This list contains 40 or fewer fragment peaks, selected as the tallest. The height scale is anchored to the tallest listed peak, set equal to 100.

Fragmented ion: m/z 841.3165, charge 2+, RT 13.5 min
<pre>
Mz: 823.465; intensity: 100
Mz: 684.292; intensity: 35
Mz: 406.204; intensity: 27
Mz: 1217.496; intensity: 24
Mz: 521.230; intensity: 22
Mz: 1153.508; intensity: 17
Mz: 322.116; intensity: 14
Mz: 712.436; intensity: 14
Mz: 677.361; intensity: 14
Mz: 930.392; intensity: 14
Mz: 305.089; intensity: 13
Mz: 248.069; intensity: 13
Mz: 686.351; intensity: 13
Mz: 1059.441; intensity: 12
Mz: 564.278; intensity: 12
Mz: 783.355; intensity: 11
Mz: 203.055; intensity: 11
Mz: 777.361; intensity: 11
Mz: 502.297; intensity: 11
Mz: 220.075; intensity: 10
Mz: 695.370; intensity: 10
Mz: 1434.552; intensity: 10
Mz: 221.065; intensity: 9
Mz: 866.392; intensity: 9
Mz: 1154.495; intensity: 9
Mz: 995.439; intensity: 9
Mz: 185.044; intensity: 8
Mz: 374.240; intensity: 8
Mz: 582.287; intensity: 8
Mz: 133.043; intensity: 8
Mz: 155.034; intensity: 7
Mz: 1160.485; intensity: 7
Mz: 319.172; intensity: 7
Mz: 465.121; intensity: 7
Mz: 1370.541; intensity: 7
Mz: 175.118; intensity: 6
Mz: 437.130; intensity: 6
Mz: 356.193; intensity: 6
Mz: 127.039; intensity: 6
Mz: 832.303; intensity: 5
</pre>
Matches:
1. C(cam)SGC(cam)GTEM(ox)VYDSGSR, probability 99%
Modifications: carbamidomethylation on C1, carbamidomethylation on C4 and oxidation on M8
Formula: C63H100N20O28S3
Theoretical neutral mass: 1680.6178 Da
Explained intensity: 49%
Bonds covered: 12 of 14
Peaks accounted for: a1 (133.043); y1 (175.118); a2 (220.075); b2 (248.069); b3 (305.089); y3 (319.172); y4 (406.204); b4 (465.121); y5 (521.230); y6 (684.292); y7 (783.355); parent-H2O(2+) (832.303); y8-CH4SO (866.392); y8 (930.392); y9-CH4SO (995.439); y9 (1059.441); y11-CH4SO (1153.508); y10 (1160.485); y11 (1217.496); y13 (1434.552)

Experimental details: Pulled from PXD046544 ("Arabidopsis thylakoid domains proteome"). Material from Arabidopsis thaliana was analysed. Sample details: strain: Col-0; genotype: wild type; material: thylakoid grana fraction. The proteins had been digested by trypsin. Measured on Q Exactive (HCD).